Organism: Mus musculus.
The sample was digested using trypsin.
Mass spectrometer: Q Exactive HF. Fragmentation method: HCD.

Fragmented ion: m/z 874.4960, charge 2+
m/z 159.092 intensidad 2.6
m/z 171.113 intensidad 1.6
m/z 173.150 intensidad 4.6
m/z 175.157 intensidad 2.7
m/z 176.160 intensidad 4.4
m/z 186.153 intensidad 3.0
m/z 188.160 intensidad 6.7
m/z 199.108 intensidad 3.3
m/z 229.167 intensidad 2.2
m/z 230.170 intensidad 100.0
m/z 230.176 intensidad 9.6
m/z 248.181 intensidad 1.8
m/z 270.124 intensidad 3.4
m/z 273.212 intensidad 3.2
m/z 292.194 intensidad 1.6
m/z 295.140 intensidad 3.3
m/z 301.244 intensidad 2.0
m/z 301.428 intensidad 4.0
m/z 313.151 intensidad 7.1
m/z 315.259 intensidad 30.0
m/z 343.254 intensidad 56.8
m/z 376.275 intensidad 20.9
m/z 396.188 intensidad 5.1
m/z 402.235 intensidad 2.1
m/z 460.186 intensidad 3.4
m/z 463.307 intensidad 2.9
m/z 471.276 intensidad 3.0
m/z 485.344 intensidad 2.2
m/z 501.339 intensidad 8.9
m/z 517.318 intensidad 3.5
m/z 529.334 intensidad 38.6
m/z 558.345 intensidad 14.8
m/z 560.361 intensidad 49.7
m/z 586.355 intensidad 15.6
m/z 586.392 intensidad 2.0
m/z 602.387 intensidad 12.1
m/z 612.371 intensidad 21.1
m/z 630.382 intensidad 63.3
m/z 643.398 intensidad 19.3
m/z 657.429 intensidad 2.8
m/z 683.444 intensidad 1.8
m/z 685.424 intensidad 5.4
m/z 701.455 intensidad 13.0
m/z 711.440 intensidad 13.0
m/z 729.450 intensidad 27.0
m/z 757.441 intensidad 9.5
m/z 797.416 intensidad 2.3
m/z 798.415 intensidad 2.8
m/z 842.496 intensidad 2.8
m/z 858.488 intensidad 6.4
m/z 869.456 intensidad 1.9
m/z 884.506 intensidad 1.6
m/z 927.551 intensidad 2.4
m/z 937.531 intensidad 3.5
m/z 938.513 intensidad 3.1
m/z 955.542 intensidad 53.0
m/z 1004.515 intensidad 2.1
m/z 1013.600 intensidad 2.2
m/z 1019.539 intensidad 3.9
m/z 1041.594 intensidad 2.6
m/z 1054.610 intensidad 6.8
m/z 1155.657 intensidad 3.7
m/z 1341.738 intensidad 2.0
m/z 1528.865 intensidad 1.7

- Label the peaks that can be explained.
  376.275 (y1), 463.307 (y2), 560.361 (y3), 1019.539 (y7), 343.254 (b1), 529.334 (b2), 630.382 (b3), 729.450 (b4), 927.551 (b6), 1041.594 (b7), 643.398 (y4-CH4SO), 757.441 (y5-CH4SO), 858.488 (y6-CH4SO), 955.542 (y7-CH4SO), 1054.610 (y8-CH4SO), 1155.657 (y9-CH4SO), 1341.738 (y10-CH4SO), 612.371 (b3-H2O), 711.440 (b4-H2O), 315.259 (a1), 501.339 (a2), 602.387 (a3), 701.455 (a4), 1013.600 (a7), 842.496 (p-CH4SO 2+), 171.113 (int(PT-CO)), 199.108 (int(PT)), 295.140 (int(PTN-H2O)), 313.151 (int(PTN)), 460.186 (int(PTNM(+15.99))), 159.092 (imm(W)), 230.170 (whole tag)

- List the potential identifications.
  (+229.16)-LWTVPTNM(+15.99)PSK(+229.16) [confident, 99%]

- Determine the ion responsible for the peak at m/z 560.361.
  mz=560.361; ion=y3; description=the last 3 residues (PSK), charge 1+

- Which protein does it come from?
  Oligodendrocyte-myelin glycoprotein (Omg, Q63912), residues 158 to 168.

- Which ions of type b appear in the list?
  b1, b2, b3, b4, b6 and b7.

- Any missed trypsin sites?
  None.